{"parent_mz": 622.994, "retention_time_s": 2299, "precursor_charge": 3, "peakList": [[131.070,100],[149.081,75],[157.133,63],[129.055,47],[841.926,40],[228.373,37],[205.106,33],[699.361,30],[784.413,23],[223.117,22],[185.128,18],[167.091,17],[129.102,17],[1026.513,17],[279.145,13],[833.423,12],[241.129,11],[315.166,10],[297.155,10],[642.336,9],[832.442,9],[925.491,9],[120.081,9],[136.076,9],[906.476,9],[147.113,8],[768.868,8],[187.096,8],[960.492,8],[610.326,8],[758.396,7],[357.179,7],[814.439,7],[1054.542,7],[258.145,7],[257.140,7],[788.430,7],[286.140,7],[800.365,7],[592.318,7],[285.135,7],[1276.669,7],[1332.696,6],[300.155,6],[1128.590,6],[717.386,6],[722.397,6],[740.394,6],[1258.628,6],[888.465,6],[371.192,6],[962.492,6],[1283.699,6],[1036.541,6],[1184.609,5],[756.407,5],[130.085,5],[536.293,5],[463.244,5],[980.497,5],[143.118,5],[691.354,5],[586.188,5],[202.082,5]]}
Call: ALDGINSGITHAGREVEK, 99%
Modified residues: none
Chemical formula: C78H131N25O28
Share of listed intensity explained: 35%
Bond coverage: 10 of 17
Precursor neutral mass: 1865.960 Da
Stretches of unproven order: A1-L2, S7-I9, G13-E17
Peak labels: 157.133 a2; 841.926 y16^2; 699.361 y13^2; 784.413 y15^2; 185.128 b2; 129.102 y1-H2O; 1026.513 y9; 833.423 y16-NH3^2; 315.166 int INS; 297.155 int INS-H2O; 642.336 y12^2; 925.491 y8; 147.113 y1; 357.179 b4; 258.145 y2-H2O; 788.430 y7; 286.140 int LDG; 300.155 b3; 717.386 y6; 130.085 y1-NH3; 463.244 y8^2

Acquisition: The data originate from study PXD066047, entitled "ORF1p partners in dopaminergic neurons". Organisms in this study: Homo sapiens and Mus musculus. Conditions of this sample: material: differentiated dopaminergic neurons. The enzyme used for digestion was trypsin. Note that the data were acquired on Orbitrap Exploris 480 with HCD fragmentation.